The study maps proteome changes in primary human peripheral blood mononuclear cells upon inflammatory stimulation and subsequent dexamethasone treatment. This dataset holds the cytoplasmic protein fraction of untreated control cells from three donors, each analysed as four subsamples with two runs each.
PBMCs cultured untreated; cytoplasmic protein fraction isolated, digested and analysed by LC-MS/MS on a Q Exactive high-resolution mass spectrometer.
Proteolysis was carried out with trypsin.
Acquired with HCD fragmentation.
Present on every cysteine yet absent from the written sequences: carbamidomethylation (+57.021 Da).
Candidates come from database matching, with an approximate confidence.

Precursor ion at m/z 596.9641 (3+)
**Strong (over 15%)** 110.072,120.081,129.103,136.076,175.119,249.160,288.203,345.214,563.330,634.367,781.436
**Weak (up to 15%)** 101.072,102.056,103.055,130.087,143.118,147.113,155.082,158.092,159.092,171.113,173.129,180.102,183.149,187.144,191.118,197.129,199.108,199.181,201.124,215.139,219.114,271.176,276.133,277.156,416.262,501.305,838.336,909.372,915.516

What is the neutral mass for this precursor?
Using (m/z − 1.00728) × 3, the mass is 1787.870 Da.

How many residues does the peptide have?
It has 15 residues.

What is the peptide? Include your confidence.
FKDM[+15.9949]NADAVFAFQLR
Reliability: 0.99

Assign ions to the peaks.
ion	m/z
y1	175.119
y2	288.203
y3	416.262
y4	563.330
y5	634.367
y6	781.436
b7	838.336
b8	909.372
y1-NH3	158.092
y2-NH3	271.176
AV-CO internal	143.118
AV internal	171.113
FA-CO internal	191.118
FA internal	219.114
FQ internal	276.133
imm Q	101.072
imm F	120.081

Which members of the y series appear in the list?
y1, y2, y3, y4, y5 and y6.

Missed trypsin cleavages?
1, namely after K2.

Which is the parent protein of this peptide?
Bifunctional 3'-phosphoadenosine 5'-phosphosulfate synthase 1 (PAPSS1, O43252), residues 407 to 421.

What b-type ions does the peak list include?
b7 and b8.